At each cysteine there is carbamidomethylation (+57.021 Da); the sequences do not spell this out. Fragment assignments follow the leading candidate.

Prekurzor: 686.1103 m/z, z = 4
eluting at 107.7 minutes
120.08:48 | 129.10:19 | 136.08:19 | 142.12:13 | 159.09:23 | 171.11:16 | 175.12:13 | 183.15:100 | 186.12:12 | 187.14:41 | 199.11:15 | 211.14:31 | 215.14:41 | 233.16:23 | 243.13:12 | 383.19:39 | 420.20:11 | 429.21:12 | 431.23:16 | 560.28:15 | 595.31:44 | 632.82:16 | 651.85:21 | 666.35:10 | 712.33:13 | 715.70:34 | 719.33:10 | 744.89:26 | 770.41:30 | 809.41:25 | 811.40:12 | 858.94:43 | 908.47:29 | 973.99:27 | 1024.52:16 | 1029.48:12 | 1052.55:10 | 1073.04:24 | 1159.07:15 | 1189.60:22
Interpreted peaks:
| m/z | ion |
|---|---|
| 175.12 | y1 |
| 431.23 | y4 |
| 560.28 | y5 |
| 770.41 | y7 |
| 1052.55 | y10 |
| 1189.60 | y11 |
| 595.31 | y11^2 |
| 651.85 | y12^2 |
| 744.89 | y13^2 |
| 809.41 | y14^2 |
| 858.94 | y15^2 |
| 908.47 | y16^2 |
| 973.99 | y17^2 |
| 1024.52 | y18^2 |
| 1073.04 | y19^2 |
| 715.70 | y19^3 |
| 1159.07 | y21^2 |
| 215.14 | b2 |
| 187.14 | a2 |
| 171.11 | internal-IG |
| 183.15 | internal-PI-CO |
| 186.12 | internal-GK |
| 199.11 | internal-TP |
| 211.14 | internal-PI |
| 243.13 | internal-LE |
| 383.19 | internal-PIGD |
| 420.20 | internal-HD(-18.01)GK |
| 429.21 | internal-EWL |
| 159.09 | imm(W) |
Top candidate: LTPIGDPTMVVEWLHD(-18.01)GKPLEAANR
Estimated confidence: 85%
Modifications: dehydration on D16
Backbone bonds with an ion: 16 of 24
Species: Mus musculus
Neutral mass: 2740.412 Da

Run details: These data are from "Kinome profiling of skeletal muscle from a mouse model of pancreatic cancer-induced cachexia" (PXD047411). The sample comes from Mus musculus. Digestion: trypsin. Peptides were fragmented with HCD and the spectra were recorded on Q Exactive HF.